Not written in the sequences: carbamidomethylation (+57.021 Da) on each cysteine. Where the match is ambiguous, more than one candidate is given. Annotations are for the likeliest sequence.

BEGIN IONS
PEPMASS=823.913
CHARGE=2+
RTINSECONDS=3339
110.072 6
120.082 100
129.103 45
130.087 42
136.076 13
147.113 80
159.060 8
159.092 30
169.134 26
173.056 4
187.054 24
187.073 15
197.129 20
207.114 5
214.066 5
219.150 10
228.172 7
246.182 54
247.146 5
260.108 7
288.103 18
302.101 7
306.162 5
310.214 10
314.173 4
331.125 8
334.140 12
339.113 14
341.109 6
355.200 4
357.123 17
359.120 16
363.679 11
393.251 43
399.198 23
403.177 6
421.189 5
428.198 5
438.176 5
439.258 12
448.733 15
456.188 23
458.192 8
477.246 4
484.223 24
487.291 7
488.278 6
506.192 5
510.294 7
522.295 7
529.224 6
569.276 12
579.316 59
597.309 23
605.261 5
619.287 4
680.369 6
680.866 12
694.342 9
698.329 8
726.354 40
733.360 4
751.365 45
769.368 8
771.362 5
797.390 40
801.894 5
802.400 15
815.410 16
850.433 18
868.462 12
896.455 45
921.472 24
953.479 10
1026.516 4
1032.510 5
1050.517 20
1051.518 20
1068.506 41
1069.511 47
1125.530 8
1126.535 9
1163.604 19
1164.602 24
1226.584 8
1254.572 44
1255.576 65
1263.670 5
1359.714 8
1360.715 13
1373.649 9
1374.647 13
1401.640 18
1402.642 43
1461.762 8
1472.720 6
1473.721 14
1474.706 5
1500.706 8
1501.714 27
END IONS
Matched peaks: 147.113 y1, 246.182 y2, 393.251 y3, 522.295 y4, 579.316 y5, 694.342 y6, 751.365 y7, 850.433 y8, 921.472 y9, 1050.517 y10, 1163.604 y11, 1359.714 y13, 680.369 y13++, 288.103 b3, 484.223 b5, 597.309 b6, 726.354 b7, 797.390 b8, 896.455 b9, 953.479 b10, 1068.506 b11, 1125.530 b12, 1254.572 b13, 1401.640 b14, 1500.706 b15, 129.103 y1-H2O, 130.087 y1-NH3, 228.172 y2-H2O, 733.360 y7-H2O, 1032.510 y10-H2O, 187.054 b2-H2O, 260.108 a3, 868.462 a9, 1226.584 a13, 1373.649 a14, 1472.720 a15, 169.134 internal PV-CO, 173.056 internal GD, 187.073 internal GE, 197.129 internal PV, 219.150 internal FV-CO, 247.146 internal FV, 302.101 internal DGE, 310.214 internal PVL, 314.173 internal LEA, 334.140 internal GEF, 359.120 internal GDGE, 439.258 internal PVLE, 510.294 internal PVLEA, 120.082 immonium F, 1051.518 y10 13C, 1069.511 b11 13C, 1126.535 b12 13C, 1164.602 y11 13C, 1255.576 b13 13C, 1360.715 y13 13C, 1374.647 a14 13C
Candidate: M[+15.9949]GT[-18.0106]PVLEAVGDGEFVK
Confidence in the match: 0.80

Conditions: Source organism: Homo sapiens. Enzyme used for proteolysis: trypsin. For these measurements the instrument was Q Exactive and fragmentation was done by HCD.